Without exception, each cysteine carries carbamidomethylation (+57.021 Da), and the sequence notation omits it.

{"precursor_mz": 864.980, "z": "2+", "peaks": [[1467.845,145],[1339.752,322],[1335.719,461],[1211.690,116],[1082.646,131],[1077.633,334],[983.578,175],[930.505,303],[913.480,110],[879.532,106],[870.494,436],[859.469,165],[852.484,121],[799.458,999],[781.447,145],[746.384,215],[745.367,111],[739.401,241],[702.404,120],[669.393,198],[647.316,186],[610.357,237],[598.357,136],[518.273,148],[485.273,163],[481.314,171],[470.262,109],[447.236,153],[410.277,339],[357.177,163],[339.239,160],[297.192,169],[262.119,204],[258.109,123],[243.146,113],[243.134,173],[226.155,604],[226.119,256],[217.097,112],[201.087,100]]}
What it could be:
1. FNKGAEVIAPKLAEEL, very high
Modified residues: none
Formula: C79H129N19O24
Theoretical neutral mass: 1727.9458 Da
Intensity explained: 66%
Bonds covered: 8 of 15
Source protein: Glutamate dehydrogenase (gdh-1, Q23621)
Protein's organism: Caenorhabditis elegans
Order not shown by the fragments: F1-N2, K3-G4, K11-L16
Explained peaks: 799.46 [y7] | 226.16 [int. PK] | 870.49 [y8] | 410.28 [int. IAPK] | 930.51 [b9] | 746.38 [b7] | 262.12 [b2] | 647.32 [b6] | 983.58 [y9] | 243.13 [y2-H2O] | 297.19 [int. APK] | 859.47 [b8] | 357.18 [int. GAEV] | 339.24 [int. PKL] | 447.24 [b4] | 518.27 [b5] | 781.45 [y7-H2O] | 1467.85 [y14] | 1082.65 [y10] | 258.11 [int. GAE] | 852.48 [y8-H2O] | 702.40 [y6] | 1211.69 [y11] | 243.15 [int. NK] | 913.48 [b9-NH3] | 201.09 [int. AE]

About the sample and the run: Source species: Caenorhabditis elegans. The protease here was chymotrypsin.